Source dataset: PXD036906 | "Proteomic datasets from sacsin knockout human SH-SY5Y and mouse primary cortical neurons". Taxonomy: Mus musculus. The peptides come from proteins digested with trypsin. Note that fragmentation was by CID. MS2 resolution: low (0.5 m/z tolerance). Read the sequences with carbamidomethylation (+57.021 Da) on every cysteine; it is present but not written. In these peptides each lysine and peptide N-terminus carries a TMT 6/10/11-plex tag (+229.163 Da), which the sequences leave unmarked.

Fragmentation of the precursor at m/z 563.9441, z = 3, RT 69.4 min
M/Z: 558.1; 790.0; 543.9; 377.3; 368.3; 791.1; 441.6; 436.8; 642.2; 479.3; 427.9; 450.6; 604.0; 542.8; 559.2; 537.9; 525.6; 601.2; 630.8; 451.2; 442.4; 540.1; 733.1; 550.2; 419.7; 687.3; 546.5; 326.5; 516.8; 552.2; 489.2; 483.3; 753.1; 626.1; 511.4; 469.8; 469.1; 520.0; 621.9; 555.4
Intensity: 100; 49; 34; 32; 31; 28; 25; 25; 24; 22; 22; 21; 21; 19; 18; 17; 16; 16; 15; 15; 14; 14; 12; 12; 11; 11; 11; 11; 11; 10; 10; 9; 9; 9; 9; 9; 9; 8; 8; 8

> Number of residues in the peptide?
12 residues.

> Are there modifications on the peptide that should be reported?
No.

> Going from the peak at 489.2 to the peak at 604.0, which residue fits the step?
Peak-to-peak difference 114.8; matches aspartate (D), residue mass 115.0.

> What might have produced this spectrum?
  HLGDTFGEDWQR 0.99

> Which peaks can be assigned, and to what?
326.5: b4^2+ | 377.3: b5^2+ | 450.6: b6^2+ | 469.1: y7^2+ | 479.3: b7^2+ | 489.2: y3 | 543.9: b8^2+ | 558.1: prec-18^3+ | 601.2: b9^2+ | 604.0: y4 | 733.1: y5 | 753.1: b5 | 790.0: y6 | 791.1: y6 M+1

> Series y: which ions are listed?
y3, y4, y5, y6 and y7.

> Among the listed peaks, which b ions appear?
b4, b5, b6, b7, b8 and b9.